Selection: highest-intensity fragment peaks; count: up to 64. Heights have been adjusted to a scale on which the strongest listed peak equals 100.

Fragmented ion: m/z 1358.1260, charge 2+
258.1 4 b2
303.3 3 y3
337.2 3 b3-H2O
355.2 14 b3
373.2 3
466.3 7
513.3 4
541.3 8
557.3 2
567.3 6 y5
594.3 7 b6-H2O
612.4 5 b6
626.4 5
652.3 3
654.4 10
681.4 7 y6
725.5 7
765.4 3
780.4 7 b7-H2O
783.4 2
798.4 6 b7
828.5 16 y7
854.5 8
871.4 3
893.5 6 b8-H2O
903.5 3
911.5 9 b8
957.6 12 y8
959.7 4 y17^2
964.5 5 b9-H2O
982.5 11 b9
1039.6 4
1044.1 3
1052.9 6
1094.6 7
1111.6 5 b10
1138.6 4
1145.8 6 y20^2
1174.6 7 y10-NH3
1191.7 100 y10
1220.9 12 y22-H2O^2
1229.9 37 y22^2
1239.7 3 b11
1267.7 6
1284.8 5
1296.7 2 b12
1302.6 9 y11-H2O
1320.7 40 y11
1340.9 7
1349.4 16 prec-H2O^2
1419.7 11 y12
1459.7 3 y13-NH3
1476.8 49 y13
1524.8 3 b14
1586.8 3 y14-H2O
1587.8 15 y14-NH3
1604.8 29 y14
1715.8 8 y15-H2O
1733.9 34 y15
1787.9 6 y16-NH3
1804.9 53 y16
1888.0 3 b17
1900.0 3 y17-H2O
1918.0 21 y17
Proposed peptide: EQPAGEWLAEQGVEPHEFNTYGAR (prob. 0.99)
Molecular formula: C120H171N33O40
Calculated monoisotopic mass: 2714.2361 Da
Bond coverage: 17 of 23
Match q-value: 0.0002
Neutral mass: 2714.237 Da

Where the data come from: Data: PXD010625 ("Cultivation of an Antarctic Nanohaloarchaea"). Sample conditions: run type: fraction series; organism: Candidatus Nanohaloarchaeum antarcticus with Halorubrum lacusprofundi (enrichment co-culture); material: cells (whole cell protein extract); extract: SDS-PAGE gel slice, in-gel trypsin digest; fraction: gel slice 95-175 kDa. Proteolysis: trypsin. Instrument for these spectra: Orbitrap Fusion Lumos. Fragments were measured at unit resolution, so match them within 0.5 m/z.